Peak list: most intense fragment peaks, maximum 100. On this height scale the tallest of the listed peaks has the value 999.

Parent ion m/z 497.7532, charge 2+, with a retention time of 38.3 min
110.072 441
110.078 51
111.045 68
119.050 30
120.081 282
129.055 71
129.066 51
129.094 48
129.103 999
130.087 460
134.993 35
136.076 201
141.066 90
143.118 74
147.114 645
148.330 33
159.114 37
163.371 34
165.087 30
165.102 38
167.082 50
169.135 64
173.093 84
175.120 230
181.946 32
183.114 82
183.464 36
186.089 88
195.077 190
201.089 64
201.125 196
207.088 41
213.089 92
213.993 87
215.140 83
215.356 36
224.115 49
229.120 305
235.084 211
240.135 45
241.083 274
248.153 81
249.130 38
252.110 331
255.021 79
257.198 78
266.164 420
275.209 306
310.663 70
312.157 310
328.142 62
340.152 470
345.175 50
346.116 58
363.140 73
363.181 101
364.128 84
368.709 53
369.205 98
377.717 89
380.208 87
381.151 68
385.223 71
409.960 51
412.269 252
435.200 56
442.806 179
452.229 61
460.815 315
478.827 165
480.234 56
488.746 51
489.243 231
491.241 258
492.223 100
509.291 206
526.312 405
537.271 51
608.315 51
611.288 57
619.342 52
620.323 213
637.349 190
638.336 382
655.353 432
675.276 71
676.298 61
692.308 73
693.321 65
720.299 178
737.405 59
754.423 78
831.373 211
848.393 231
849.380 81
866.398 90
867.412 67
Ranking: {"[-17.0265]-QEVENHKK": 0.99}
Modifications: cyclisation to pyroglutamate on the N-terminus
Elemental formula: C42H67N13O15
Calculated mass: 993.4880 Da
Explained intensity: 59%
Protein match: Vesicle transport protein SEC20 (BNIP1, Q12981)
Organism: Homo sapiens
Order not shown by the fragments: Q1-E2
Identified fragments:
- immonium H, 110.072
- y1-H2O, 129.103
- y1-NH3, 130.087
- y1, 147.114
- EV-CO internal, 201.125
- a2, 213.089
- NH-CO internal, 224.115
- EV internal, 229.120
- b2, 241.083
- NH internal, 252.110
- y2-H2O, 257.198
- HK internal, 266.164
- y2, 275.209
- a3, 312.157
- b3, 340.152
- ENH-H2O internal, 363.140
- y6-H2O²⁺, 368.709
- y6-NH3²⁺, 369.205
- y6²⁺, 377.717
- NHK internal, 380.208
- ENH internal, 381.151
- y3, 412.269
- parent-H2O²⁺, 488.746
- parent-NH3²⁺, 489.243
- y4-NH3, 509.291
- y4, 526.312
- y5-H2O, 637.349
- y5, 655.353
- a6, 692.308
- b6, 720.299
- y6-NH3, 737.405
- y6, 754.423
- b7-NH3, 831.373
- b7, 848.393

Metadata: Source organism: Homo sapiens. Frag. method: HCD.